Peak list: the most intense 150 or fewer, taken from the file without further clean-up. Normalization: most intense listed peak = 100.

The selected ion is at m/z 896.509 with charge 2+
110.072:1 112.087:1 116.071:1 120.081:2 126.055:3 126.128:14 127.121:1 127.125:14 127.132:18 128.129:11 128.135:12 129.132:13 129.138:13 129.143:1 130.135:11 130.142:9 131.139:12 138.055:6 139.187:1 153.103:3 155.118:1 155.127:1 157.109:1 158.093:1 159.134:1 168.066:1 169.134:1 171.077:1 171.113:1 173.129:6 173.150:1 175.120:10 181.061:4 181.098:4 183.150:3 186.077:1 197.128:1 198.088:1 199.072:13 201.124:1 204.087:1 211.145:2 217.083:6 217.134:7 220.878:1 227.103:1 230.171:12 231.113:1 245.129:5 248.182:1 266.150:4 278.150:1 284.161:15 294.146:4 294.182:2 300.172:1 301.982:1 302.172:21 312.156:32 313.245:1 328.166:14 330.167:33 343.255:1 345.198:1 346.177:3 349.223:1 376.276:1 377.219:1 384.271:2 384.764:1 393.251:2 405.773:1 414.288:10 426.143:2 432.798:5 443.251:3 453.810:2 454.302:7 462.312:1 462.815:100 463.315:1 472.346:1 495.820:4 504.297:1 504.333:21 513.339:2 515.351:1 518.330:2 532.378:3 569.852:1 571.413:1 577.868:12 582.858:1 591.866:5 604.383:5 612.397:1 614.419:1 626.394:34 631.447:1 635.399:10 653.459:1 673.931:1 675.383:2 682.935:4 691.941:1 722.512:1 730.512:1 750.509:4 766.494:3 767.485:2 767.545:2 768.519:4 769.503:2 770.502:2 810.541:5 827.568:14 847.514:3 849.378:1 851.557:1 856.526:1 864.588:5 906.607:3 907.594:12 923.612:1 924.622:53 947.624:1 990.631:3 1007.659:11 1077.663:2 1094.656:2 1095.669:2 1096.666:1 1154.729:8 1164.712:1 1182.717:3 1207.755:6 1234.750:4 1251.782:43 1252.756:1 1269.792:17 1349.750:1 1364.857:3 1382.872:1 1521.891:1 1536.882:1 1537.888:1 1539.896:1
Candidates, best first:
* (+42.01)-SSILPFT(+79.97)PPVVK(+229.16)R, probability 99%
Theoretical neutral mass: 1790.9899 Da
Matched intensity: 75%
Source protein: Mothers against decapentaplegic homolog 2 (Smad2, Q62432)
Protein's organism: Mus musculus
Order taken from the database: S1-S2, P5-T7
Labelled peaks: {"112.087": "Imm-R-NH3", "120.081": "Imm-F", "126.128": "reporter ion", "127.121": "reporter ion", "127.125": "reporter ion", "127.132": "reporter ion", "128.129": "reporter ion", "128.135": "reporter ion", "129.132": "reporter ion", "129.138": "reporter ion", "129.143": "reporter ion", "130.135": "reporter ion", "130.142": "reporter ion", "131.139": "reporter ion", "157.109": "y1-H2O", "158.093": "y1-NH3", "169.134": "internal PV-CO", "173.129": "internal SI-CO", "175.120": "y1", "183.150": "internal LP-CO", "197.128": "internal PV", "199.072": "b2-H2O", "201.124": "internal SI", "211.145": "internal LP", "217.083": "b2", "217.134": "internal PF-CO", "230.171": "cleaved tag", "245.129": "internal PF", "294.182": "internal PPV", "302.172": "a3", "312.156": "b3-H2O", "330.167": "b3", "393.251": "internal PPVV", "426.143": "internal PFT(+79.97)", "443.251": "b4", "454.302": "y6-NH3++", "462.815": "y6++", "463.315": "y6++ M+1", "504.333": "y7-H3PO4++", "515.351": "y2-NH3", "532.378": "y2", "577.868": "y8-H3PO4++", "614.419": "y3-NH3", "626.394": "y9-H3PO4++", "631.447": "y3", "653.459": "internal PVVK(+229.16)", "675.383": "y9++", "682.935": "y10-H3PO4++", "730.512": "y4", "750.509": "internal PPVVK(+229.16)", "810.541": "y5-NH3", "827.568": "y5", "847.514": "p-H3PO4++", "907.594": "y6-NH3", "924.622": "y6", "1007.659": "y7-H3PO4", "1154.729": "y8-H3PO4", "1251.782": "y9-H3PO4", "1349.750": "y9", "1364.857": "y10-H3PO4"}

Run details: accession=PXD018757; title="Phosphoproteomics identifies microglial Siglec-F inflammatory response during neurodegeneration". Sample species: Mus musculus. Sample details: method: TMT labelled, phosphopeptide enrichment, LC-MS/MS. Digest: trypsin. These are HCD spectra.